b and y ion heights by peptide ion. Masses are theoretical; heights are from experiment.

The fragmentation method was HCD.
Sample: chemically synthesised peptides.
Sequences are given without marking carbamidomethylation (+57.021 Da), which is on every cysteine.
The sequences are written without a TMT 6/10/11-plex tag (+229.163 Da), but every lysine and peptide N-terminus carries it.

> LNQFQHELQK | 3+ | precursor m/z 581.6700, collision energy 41
343.2543 19 b1
376.2757 52 y1
442.2636 6 y5^2
457.2972 36 b2
499.2745 15 b6^2
504.3343 44 y2
563.7958 15 b7^2
585.3558 100 b3
617.4184 63 y3
620.3378 1 b8^2
732.4242 54 b4
746.4610 42 y4
860.4828 68 b5
883.5199 15 y5
997.5417 2 b6

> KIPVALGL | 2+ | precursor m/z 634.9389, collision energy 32
132.1019 1 y1
189.1234 5 y2
302.2074 3 y3
373.2445 2 y4
448.8203 45 b4^2
484.3389 100 b5^2
540.8809 68 b6^2
569.3916 38 b7^2
587.4281 10 b1
682.4498 1 y7
700.5121 10 b2
896.6334 4 b4
967.6705 7 b5
1080.7545 1 b6

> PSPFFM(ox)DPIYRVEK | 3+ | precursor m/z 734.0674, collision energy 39
376.2757 9 y1
414.2550 10 b2
462.2792 1 y5^2
505.3183 4 y2
567.3477 100 y7^2
604.3867 5 y3
624.8611 1 y8^2
658.3762 4 b4
805.4446 2 b5
1067.5070 3 b7
1133.6880 3 y7

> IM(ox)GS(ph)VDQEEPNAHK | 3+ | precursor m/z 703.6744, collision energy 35
257.1710 31 y2^2
292.6895 13 y3^2
343.2543 17 b1
349.7110 14 y4^2
376.2757 100 y1
398.2374 88 y5^2
462.7587 4 y6^2
490.2897 7 b2
513.3347 64 y2
527.2800 4 y7^2
547.3112 6 b3
584.3718 28 y3
591.3093 3 y8^2
698.4147 17 y4
795.4675 64 y5
924.5101 6 y6
1056.4634 5 b7
1314.5486 5 b9

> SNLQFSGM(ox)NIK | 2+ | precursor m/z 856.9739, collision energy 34
317.2022 31 b1
376.2757 100 y1
431.2452 59 b2
489.3598 26 y2
544.3292 57 b3
603.4027 28 y3
672.3878 95 b4
750.4381 3 y4
807.4596 17 y5
819.4562 49 b5
894.4916 16 y6
906.4882 25 b6
963.5097 14 b7
1041.5601 17 y7
1110.5452 4 b8
1169.6187 10 y8
1224.5880 9 b9
1282.7026 4 y9
1337.6721 8 b10
1396.7456 4 y10

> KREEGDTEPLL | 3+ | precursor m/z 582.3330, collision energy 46
132.1019 14 y1
245.1860 7 y2
294.2177 4 b1^2
342.2387 3 y3
372.2682 7 b2^2
436.7896 4 b3^2
501.3109 9 b4^2
529.8216 9 b5^2
587.3350 100 b6^2
587.4281 3 b1
637.8589 9 b7^2
702.3802 10 b8^2
1173.6628 3 b6

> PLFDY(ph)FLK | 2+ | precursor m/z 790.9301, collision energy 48
327.2230 14 b1
376.2757 100 y1
440.3070 72 b2
489.3598 34 y2
587.3754 20 b3
636.4282 15 y3
702.4024 88 b4
879.4579 10 y4
945.4321 9 b5
1092.5005 5 b6
1141.5532 4 y6

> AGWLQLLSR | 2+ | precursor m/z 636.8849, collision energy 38
175.1190 89 y1
262.1510 18 y2
301.2073 46 b1
358.2288 23 b2
375.2350 12 y3
488.3191 12 y4
544.3081 62 b3
616.3777 17 y5
657.3922 61 b4
729.4617 19 y6
785.4507 100 b5
898.5348 49 b6
915.5411 9 y7
972.5625 42 y8
1011.6189 17 b7
1098.6509 15 b8

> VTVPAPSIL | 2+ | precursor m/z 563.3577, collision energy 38
132.1019 2 y1
245.1860 10 y2
329.2386 11 b1
332.2180 1 y3
429.2708 10 y4
430.2863 23 b2
529.3547 100 b3
626.4075 8 b4
697.4446 95 b5
881.5294 18 b7

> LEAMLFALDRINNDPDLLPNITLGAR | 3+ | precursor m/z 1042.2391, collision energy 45
175.1190 56 y1
246.1561 6 y2
303.1775 15 y3
343.2543 51 b1
416.2616 16 y4
472.2969 89 b2
517.3093 14 y5
543.3340 84 b3
630.3933 10 y6
640.3721 3 y12^2
674.3745 100 b4
695.3917 5 b10^2
744.4363 6 y7
751.9338 1 b11^2
787.4586 82 b5
808.9552 2 b12^2
841.4890 45 y8
865.9767 2 b13^2
923.4902 31 b14^2
934.5269 32 b6
946.5211 3 y17^2
954.5731 11 y9
972.0165 2 b15^2
1005.5640 26 b7
1029.5300 24 b16^2
1067.6571 54 y10
1086.0720 2 b17^2
1118.6481 5 b8
1182.6841 4 y11
1233.6750 10 b9
1279.7368 66 y12
1394.7638 2 y13

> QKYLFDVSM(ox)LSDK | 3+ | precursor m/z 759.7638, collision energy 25
376.2757 40 y1
578.3347 60 y3
627.3683 100 b6^2
676.9026 60 b7^2
691.4188 20 y4
720.4186 40 b8^2
793.9363 40 b9^2
850.4783 40 b10^2
925.4862 20 y6
951.5078 20 b12^2
1024.5546 40 y7